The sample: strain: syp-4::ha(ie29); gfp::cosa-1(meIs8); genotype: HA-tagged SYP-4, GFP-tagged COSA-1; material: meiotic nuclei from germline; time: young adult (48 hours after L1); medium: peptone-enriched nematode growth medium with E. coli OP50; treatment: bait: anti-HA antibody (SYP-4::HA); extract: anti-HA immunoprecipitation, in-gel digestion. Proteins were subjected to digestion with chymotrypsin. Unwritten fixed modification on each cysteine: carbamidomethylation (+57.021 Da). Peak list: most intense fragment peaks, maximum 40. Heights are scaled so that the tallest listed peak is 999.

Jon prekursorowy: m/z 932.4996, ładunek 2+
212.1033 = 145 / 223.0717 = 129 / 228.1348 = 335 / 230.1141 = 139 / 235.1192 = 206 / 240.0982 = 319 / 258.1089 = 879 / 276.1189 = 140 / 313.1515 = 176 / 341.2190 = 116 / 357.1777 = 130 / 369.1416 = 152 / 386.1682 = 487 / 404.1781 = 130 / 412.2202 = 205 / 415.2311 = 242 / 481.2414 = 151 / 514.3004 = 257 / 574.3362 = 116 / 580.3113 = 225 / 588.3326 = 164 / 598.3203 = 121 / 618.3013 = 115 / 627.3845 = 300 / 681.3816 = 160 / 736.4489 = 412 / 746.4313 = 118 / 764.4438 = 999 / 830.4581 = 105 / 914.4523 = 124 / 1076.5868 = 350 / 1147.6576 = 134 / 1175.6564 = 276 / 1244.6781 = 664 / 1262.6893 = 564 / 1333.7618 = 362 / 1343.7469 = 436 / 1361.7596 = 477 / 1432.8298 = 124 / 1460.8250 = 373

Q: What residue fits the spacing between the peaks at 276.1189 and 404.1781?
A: That is a gap of 128.0592, so it matches glutamine (Q) (residue mass 128.0586).

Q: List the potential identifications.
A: TGKQVIHPSQVSVVQEQ 99%

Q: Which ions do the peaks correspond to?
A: 276.1189 y(2) | 404.1781 y(3) | 415.2311 b(4) | 514.3004 b(5) | 627.3845 b(6) | 764.4438 b(7) | 1076.5868 b(10) | 1175.6564 b(11) | 588.3326 b(11) 2+ | 1262.6893 b(12) | 1361.7596 b(13) | 681.3816 b(13) 2+ | 1460.8250 b(14) | 258.1089 y(2)-H2O | 386.1682 y(3)-H2O | 746.4313 b(7)-H2O | 1244.6781 b(12)-H2O | 1343.7469 b(13)-H2O | 736.4489 a(7) | 1147.6576 a(11) | 1333.7618 a(13) | 1432.8298 a(14) | 228.1348 int QV | 235.1192 int HP | 313.1515 int PSQ | 341.2190 int QVI | 357.1777 int VQE | 412.2202 int PSQV | 598.3203 int PSQVSV